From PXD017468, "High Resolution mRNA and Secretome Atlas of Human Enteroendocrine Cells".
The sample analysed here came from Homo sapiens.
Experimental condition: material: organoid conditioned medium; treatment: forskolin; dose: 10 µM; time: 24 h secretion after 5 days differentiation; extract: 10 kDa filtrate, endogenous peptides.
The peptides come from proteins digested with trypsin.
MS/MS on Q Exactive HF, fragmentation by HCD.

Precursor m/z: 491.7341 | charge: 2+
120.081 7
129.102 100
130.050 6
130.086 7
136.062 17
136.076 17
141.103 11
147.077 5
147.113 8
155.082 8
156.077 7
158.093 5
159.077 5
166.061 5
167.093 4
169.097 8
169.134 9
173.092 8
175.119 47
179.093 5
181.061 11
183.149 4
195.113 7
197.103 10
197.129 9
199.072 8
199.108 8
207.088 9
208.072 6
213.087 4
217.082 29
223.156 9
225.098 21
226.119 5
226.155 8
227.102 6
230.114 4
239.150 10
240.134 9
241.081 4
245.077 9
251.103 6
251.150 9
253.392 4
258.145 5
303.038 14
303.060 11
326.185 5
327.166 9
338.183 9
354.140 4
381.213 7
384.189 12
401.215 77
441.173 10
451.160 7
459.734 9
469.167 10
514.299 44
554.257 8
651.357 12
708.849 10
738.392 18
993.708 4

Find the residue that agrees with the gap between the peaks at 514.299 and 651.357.
Peak-to-peak difference 137.058; matches histidine (H), residue mass 137.059.

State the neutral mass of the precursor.
981.454 Da, obtained as 2 × (m/z − 1.00728).

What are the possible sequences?
DESHLPER
Assignment confidence: 0.99

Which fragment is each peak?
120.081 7 ?
129.102 100 ?
130.050 6 ?
130.086 7 ?
136.062 17 ?
136.076 17 ?
141.103 11 ?
147.077 5 ?
147.113 8 ?
155.082 8 ?
156.077 7 ?
158.093 5 y1-NH3
159.077 5 ?
166.061 5 ?
167.093 4 ?
169.097 8 ?
169.134 9 ?
173.092 8 ?
175.119 47 y1
179.093 5 ?
181.061 11 ?
183.149 4 ?
195.113 7 ?
197.103 10 ?
197.129 9 ?
199.072 8 ?
199.108 8 ?
207.088 9 ?
208.072 6 ?
213.087 4 ?
217.082 29 a2
223.156 9 ?
225.098 21 ?
226.119 5 ?
226.155 8 ?
227.102 6 ?
230.114 4 ?
239.150 10 ?
240.134 9 ?
241.081 4 ?
245.077 9 b2
251.103 6 ?
251.150 9 ?
253.392 4 ?
258.145 5 ?
303.038 14 ?
303.060 11 ?
326.185 5 y5(2+)
327.166 9 ?
338.183 9 SHL internal
354.140 4 ESH internal
381.213 7 ?
384.189 12 y3-NH3
401.215 77 y3
441.173 10 a4
451.160 7 b4-H2O
459.734 9 ?
469.167 10 b4
514.299 44 y4
554.257 8 ?
651.357 12 y5
708.849 10 ?
738.392 18 y6
993.708 4 ?

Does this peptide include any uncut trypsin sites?
No missed cleavages.

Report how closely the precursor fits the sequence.
From the calculated m/z, 491.7331, an error of +2.1 ppm follows.

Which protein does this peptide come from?
Secretogranin-2 (SCG2, P13521), residues 95 to 102.

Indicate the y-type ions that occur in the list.
y1, y3, y4, y5 and y6.